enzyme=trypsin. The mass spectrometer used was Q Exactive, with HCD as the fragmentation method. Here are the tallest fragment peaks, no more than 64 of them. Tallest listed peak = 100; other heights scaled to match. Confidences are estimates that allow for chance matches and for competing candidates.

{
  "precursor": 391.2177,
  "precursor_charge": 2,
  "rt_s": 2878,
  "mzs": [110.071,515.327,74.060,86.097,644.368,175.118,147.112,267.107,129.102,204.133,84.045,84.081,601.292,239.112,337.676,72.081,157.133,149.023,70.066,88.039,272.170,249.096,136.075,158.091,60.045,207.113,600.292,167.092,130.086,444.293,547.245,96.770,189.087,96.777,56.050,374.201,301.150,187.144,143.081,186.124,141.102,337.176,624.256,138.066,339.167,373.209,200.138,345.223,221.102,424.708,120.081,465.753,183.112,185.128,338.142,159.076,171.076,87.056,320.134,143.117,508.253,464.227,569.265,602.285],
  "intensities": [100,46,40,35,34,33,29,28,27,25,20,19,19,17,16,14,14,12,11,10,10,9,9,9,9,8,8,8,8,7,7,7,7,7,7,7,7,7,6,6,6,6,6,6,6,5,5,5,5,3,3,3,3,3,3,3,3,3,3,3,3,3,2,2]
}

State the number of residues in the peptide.
The peptide is 7 residues long.

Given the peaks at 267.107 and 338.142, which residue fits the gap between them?
The gap equals 71.035 and corresponds to alanine (A), which has a residue mass of 71.037.

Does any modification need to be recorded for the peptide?
No reportable modification.

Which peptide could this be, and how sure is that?
  HEAVAVR | confident, 99%

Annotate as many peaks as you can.
mz,ion
175.118,y(1)
345.223,y(3)
444.293,y(4)
515.327,y(5)
644.368,y(6)
267.107,b(2)
338.142,b(3)
508.253,b(5)
158.091,y(1)-NH3
249.096,b(2)-H2O
320.134,b(3)-H2O
239.112,a(2)
72.081,immonium V
84.045,immonium E-H2O
110.071,immonium H

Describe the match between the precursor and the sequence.
The deviation from the calculated m/z of 391.2194 is -4.3 ppm.

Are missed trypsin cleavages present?
No, none.

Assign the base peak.
At m/z 110.071 the ion is immonium H, which denotes the immonium ion of histidine.